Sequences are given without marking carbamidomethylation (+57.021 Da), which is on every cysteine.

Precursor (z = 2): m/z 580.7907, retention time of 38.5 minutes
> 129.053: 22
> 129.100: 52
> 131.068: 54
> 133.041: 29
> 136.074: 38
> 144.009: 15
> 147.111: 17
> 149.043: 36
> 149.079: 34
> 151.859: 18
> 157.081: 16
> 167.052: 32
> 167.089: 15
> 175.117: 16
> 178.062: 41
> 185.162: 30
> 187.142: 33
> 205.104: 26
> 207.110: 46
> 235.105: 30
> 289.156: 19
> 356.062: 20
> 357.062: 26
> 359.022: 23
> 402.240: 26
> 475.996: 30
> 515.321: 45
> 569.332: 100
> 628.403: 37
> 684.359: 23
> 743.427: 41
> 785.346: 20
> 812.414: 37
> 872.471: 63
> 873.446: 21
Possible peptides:
  CQEDILLNR - firm
Chemical formula: C47H81N15O17S; Theoretical neutral mass: 1159.5656 Da; Mass error: +1.1 ppm; Precursor neutral mass: 1159.567 Da; Order taken from the database: C1-Q2
Explained peaks: y(7) (872.47), y(4) (515.32), y(6) (743.43), y(5) (628.40), a(1) (133.04), y(3) (402.24), y(2) (289.16), y(1) (175.12)

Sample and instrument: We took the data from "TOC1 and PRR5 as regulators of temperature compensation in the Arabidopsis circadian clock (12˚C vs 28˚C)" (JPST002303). The sample was sourced from Arabidopsis thaliana. Digestion enzyme: trypsin. MS instrument: Orbitrap Exploris 480 | fragmentation: HCD.